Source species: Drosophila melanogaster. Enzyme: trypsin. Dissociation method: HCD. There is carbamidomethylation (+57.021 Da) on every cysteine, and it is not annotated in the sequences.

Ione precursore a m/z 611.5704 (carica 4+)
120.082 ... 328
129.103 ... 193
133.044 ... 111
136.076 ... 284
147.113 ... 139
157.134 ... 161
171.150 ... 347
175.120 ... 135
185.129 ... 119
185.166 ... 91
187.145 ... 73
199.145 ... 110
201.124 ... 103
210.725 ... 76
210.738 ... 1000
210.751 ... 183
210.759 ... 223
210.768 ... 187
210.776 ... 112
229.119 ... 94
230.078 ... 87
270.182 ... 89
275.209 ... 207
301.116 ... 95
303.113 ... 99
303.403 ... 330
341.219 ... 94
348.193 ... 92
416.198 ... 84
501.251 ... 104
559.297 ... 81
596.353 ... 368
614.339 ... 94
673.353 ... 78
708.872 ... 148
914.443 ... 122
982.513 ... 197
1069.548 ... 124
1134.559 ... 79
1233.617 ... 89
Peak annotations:
y1 147.113
y2 275.209
y8 982.513
y9 1069.548
y11(2+) 673.353
y12(2+) 708.872
b2 199.145
b3 270.182
b4 341.219
b5 501.251
b6 614.339
b9 914.443
y1-18 129.103
a2 171.150
AND internal 301.116
AAC internal 303.113
ALY internal 348.193
AACL internal 416.198
Imm-C(cam) 133.044
Imm-Y 136.076
Proposed peptide: VVAACLANDIALYSPHTAWDKK
ID confidence: confident, 99%
Modified residues: only the fixed ones | Calculated mass: 2442.2366 Da | Mass error: +6.5 ppm | Explained intensity: 42% | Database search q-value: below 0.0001 | Protein's organism: Drosophila melanogaster